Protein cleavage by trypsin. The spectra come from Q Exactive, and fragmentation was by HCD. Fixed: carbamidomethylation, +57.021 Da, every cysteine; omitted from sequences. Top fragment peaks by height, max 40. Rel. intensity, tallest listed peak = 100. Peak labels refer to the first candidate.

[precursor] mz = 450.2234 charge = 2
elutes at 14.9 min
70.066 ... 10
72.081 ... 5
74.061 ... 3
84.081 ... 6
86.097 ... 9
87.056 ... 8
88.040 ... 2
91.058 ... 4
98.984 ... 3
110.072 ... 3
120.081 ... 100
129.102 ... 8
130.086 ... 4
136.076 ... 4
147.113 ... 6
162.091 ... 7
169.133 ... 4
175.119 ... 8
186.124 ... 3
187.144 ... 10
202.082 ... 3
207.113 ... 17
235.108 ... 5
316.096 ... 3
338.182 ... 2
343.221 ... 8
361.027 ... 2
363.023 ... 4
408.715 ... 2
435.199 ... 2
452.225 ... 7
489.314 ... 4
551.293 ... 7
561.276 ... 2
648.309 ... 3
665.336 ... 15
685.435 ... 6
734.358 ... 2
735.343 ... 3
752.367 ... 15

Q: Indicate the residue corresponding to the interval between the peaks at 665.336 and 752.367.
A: A gap of 87.031 fits serine (S), residue mass 87.032.

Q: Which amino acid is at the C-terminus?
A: Arginine, i.e. R.

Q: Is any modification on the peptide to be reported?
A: No, none.

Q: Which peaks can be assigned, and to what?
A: {"72.08": "imm V", "87.06": "imm N", "120.08": "imm F", "136.08": "imm Y", "175.12": "y1", "202.08": "int SN", "207.11": "a2", "235.11": "b2", "338.18": "y2", "435.20": "y3-NH3", "452.23": "y3", "551.29": "y4", "648.31": "y5-NH3", "665.34": "y5", "734.36": "y6-H2O", "735.34": "y6-NH3", "752.37": "y6"}

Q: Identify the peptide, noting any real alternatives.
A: FSNVNYR - very high

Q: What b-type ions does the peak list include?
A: b2.